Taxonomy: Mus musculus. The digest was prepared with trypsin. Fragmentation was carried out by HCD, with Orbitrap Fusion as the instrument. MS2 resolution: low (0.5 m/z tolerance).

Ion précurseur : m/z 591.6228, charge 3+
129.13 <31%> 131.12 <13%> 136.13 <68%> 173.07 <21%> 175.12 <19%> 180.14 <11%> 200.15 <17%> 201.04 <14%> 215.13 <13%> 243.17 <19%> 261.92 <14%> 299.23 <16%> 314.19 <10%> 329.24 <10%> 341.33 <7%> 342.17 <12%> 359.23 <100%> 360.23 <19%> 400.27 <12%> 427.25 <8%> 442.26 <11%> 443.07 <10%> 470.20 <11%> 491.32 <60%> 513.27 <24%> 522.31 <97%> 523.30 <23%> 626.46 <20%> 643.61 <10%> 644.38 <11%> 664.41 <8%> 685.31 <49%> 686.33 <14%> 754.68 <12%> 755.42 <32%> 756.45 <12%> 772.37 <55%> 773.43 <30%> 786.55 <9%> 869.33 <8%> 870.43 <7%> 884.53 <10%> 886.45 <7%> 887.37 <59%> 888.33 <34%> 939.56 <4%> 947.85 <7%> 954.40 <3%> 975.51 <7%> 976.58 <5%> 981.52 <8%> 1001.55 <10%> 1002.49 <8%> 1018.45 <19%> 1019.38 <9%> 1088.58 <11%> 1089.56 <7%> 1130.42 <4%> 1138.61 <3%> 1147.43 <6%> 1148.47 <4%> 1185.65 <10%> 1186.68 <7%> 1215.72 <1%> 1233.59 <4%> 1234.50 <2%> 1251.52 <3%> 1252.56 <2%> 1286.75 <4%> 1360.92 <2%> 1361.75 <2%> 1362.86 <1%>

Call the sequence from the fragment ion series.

A precursor at m/z 591.6228 with charge 3+ means a neutral mass of 1771.847 Da.

y-ion series, C-terminus onward, starting at 19.018 (water plus a proton):
y1 175.12: +156.10 = R
y3 359.23: +184.11 = maybe A + L/I, or P + S; order not shown
y4 522.31: +163.08 = Y
y5 685.31: +163.00 = Y
y6 772.37: +87.06 = S
y7 887.37: +115.00 = D
y8 1018.45: +131.08 = M
y9 1147.43: +128.98 = E
Step from the final y ion to the whole peptide (MH+): 625.42 = an unassigned stretch

b fragments, read from the N-terminus, starting with one proton (1.007):
b2 200.15: +199.14 = maybe A + K/Q; order not shown
b3 329.24: +129.09 = E
b4 400.27: +71.03 = A
b5 513.27: +113.00 = L/I
b7 755.42: +242.15 = maybe E + L/I, or K/Q + N; order not shown
b8 886.45: +131.03 = M
b9 1001.55: +115.10 = D
b10 1088.58: +87.03 = S
b11 1251.52: +162.94 = Y

b 513.27 plus y 1147.43 differs from the neutral mass plus two protons by 113.16 = L/I

Reading, N- to C-terminus: <199.14>EALLEMDSYY<184.11>R (unresolved stretches are given as masses). Leu and Ile weigh the same, so both are written L.

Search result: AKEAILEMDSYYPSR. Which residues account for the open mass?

- AK: calculated 199.132, observed 199.14
- PS: calculated 184.085, observed 184.11
Whole peptide: calculated 1771.845 Da, measured 1771.847.

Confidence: very strong, 99%
Peak identities:
imm(Y)	136.13
y1	175.12
y3²⁺	180.14
b2	200.15
y4²⁺	261.92
b6²⁺	314.19
b3	329.24
y3-H2O	341.33
y3-NH3	342.17
y3	359.23
y3 iso1	360.23
b4	400.27
b5	513.27
y4	522.31
y4 iso1	523.30
b11²⁺ or b6	626.46
y5	685.31
y5 iso1	686.33
b7	755.42
y6	772.37
y6 iso1	773.43
y7-H2O	869.33
b8	886.45
y7	887.37
y7 iso1	888.33
b9	1001.55
b9 iso1	1002.49
y8	1018.45
y8 iso1	1019.38
b10	1088.58
b10 iso1	1089.56
y9-NH3	1130.42
y9	1147.43
y9 iso1	1148.47
b11-H2O	1233.59
b11	1251.52
b11 iso1	1252.56